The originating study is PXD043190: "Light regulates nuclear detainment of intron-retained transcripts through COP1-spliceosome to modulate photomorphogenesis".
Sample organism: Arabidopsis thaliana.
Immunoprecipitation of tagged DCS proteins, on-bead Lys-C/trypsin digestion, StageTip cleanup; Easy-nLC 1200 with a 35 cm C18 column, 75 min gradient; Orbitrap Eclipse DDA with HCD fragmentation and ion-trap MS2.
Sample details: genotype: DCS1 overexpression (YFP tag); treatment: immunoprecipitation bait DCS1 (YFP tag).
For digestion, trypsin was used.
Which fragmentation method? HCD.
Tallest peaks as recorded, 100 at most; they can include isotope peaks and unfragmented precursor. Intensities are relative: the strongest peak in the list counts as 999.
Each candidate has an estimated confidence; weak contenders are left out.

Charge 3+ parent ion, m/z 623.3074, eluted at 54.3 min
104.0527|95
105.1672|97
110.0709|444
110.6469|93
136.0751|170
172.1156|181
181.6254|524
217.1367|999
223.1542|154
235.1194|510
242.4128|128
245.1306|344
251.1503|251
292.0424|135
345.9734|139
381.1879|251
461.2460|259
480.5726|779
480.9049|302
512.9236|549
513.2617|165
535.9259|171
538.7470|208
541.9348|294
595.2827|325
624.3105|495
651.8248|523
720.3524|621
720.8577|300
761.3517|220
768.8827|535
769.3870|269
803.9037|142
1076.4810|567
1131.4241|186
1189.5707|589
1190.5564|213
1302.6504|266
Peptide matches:
1. MLSPHILGEEHYNTAR (0.99)
Formula: C81H126N24O25S; Theoretical neutral mass: 1866.9047 Da; Error: -2.3 ppm; Explained intensity: 71%; Bond coverage: 9 of 15; Observed mass: 1866.900 Da
Ions assigned: 461.2460 = y4, 381.1879 = y6(2+), 1076.4810 = y9, 538.7470 = y9(2+), 1189.5707 = y10, 595.2827 = y10(2+), 1302.6504 = y11, 651.8248 = y11(2+), 720.3524 = y12(2+), 768.8827 = y13(2+), 512.9236 = y13(3+), 541.9348 = y14(3+), 245.1306 = b2, 761.3517 = b13(2+), 217.1367 = a2, 223.1542 = internal HI-CO, 235.1194 = internal PH, 251.1503 = internal HI, 104.0527 = immonium M, 110.0709 = immonium H, 136.0751 = immonium Y, 513.2617 = y13(3+)+i, 720.8577 = y12(2+)+i, 769.3870 = y13(2+)+i